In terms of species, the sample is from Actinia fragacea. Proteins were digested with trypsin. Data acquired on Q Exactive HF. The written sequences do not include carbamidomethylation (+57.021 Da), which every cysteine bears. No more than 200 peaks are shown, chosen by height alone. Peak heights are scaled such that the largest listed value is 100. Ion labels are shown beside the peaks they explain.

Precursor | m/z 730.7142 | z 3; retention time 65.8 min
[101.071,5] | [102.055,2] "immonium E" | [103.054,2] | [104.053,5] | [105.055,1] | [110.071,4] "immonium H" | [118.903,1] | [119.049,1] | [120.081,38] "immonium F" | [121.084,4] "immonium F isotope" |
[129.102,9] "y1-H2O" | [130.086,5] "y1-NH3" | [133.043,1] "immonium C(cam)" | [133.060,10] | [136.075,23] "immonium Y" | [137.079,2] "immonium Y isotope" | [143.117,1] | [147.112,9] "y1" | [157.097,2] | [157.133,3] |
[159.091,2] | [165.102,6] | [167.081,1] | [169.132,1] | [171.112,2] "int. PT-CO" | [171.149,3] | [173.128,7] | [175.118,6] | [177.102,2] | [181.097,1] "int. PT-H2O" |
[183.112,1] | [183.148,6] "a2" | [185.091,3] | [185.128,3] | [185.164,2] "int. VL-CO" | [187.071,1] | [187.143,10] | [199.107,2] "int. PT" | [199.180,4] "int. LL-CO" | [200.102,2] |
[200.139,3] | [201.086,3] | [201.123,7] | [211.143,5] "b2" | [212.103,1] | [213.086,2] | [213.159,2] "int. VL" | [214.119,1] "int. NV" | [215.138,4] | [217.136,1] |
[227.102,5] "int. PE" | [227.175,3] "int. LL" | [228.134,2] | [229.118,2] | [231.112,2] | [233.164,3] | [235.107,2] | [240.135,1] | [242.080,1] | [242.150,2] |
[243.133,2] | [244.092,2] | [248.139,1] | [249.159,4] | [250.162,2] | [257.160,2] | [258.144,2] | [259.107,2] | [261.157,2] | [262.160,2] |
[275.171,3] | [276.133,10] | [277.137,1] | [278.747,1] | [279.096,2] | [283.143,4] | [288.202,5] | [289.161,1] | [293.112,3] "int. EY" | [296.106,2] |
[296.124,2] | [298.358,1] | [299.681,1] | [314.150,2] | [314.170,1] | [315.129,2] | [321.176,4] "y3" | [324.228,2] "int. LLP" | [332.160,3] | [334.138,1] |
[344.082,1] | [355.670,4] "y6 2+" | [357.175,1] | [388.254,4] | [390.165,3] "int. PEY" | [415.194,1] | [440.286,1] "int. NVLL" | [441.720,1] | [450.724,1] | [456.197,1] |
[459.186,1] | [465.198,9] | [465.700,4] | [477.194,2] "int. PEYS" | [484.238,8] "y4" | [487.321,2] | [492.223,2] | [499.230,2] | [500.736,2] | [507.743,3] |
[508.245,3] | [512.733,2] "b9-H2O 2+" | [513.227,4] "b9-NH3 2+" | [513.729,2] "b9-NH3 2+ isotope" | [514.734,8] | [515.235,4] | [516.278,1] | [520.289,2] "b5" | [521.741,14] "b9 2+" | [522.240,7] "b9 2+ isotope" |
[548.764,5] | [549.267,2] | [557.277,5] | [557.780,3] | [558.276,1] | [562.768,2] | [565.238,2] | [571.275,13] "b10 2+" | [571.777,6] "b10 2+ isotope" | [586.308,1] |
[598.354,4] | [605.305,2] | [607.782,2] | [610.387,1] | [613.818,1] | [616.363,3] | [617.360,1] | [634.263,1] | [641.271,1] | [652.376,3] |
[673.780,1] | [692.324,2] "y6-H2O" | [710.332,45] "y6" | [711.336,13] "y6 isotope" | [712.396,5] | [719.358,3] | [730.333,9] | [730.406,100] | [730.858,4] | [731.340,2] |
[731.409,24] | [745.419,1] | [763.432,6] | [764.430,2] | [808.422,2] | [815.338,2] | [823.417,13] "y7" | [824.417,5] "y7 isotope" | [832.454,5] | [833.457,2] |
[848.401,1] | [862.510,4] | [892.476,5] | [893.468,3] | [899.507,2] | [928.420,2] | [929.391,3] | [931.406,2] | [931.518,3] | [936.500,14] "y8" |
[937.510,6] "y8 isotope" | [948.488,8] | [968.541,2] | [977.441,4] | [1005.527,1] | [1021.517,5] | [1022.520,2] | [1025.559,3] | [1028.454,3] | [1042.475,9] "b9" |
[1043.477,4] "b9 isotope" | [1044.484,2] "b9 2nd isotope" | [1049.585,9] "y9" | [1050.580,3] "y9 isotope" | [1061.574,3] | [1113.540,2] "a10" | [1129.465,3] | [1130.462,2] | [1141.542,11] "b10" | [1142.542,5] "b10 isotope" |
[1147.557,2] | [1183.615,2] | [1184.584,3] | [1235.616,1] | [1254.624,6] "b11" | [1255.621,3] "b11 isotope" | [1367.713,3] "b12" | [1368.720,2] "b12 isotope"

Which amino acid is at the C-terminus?
Lysine (K).

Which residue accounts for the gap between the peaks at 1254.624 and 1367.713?
They sit 113.089 apart, and that matches leucine or isoleucine (L/I) (residue mass 113.084).

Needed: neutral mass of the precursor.
Result 2189.121 Da; calc: (m/z − 1.00728) × 3.

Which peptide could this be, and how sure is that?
{"LPTAHTCFNVLLLPEYSSK": "almost certain"}

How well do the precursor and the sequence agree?
The expected m/z is 730.7136, making the error +0.8 ppm.